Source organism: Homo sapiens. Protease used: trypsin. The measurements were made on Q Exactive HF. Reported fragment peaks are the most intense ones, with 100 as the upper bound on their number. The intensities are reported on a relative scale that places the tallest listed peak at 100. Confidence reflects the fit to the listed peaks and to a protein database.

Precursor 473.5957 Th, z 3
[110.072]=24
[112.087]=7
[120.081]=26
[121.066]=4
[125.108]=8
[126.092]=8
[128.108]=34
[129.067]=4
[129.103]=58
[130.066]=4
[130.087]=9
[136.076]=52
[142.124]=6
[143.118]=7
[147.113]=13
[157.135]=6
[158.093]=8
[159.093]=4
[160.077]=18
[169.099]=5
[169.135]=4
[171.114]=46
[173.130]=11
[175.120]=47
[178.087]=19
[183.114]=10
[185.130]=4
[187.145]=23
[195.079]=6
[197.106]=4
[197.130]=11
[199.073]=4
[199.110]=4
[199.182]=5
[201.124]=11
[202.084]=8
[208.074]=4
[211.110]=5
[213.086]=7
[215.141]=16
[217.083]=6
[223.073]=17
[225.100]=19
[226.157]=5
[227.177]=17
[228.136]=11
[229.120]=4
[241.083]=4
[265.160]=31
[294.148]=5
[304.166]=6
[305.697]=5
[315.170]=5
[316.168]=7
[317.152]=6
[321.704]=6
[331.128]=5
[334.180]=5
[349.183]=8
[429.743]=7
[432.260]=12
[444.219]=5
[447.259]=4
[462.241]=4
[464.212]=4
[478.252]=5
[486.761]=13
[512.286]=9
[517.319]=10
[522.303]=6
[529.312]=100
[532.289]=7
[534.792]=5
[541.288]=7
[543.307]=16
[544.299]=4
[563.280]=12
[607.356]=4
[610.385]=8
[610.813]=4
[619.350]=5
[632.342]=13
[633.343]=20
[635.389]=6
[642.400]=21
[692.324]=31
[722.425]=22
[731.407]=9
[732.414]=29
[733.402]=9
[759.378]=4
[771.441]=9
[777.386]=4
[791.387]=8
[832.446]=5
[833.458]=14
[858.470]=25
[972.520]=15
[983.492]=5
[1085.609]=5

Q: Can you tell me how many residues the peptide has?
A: Residue count: 11.

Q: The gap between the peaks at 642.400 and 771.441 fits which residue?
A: That is a gap of 129.041, so it matches glutamate (E) (residue mass 129.043).

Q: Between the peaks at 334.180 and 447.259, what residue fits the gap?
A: Taking the difference yields 113.079, in agreement with leucine or isoleucine (L/I), residue mass 113.084.

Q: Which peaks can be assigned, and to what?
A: y(1) 175.120, y(2) 304.166, y(3) 432.260, y(4) 529.312, y(4)++ 265.160, y(5) 642.400, y(5)++ 321.704, y(6) 771.441, y(7) 858.470, y(7)++ 429.743, y(8) 972.520, y(8)++ 486.761, y(9) 1085.609, y(9)++ 543.307, y(10)++ 607.356, b(2) 334.180, b(3) 447.259, b(6) 777.386, y(1)-NH3 158.093, y(4)-NH3 512.286, y(8)-NH3++ 478.252, y(9)-NH3++ 534.792, b(2)-H2O 316.168, b(2)-NH3 317.152, b(6)-H2O 759.378, a(1) 178.087, internal LNS 315.170, internal NSE 331.128, R-NH3 immonium 112.087, Y immonium 136.076

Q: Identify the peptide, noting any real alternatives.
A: (ac)-YKLNSELPKER
Confidence in the match: 0.90

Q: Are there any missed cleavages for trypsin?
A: The number of missed sites is 2: after K2 and K9.

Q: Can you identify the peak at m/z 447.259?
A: mz=447.259; ion=b(3); description=the first 3 residues (YKL), charge 1+

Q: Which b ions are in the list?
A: b2, b3 and b6.

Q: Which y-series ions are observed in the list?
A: y1, y2, y3, y4, y5, y6, y7, y8, y9 and y10.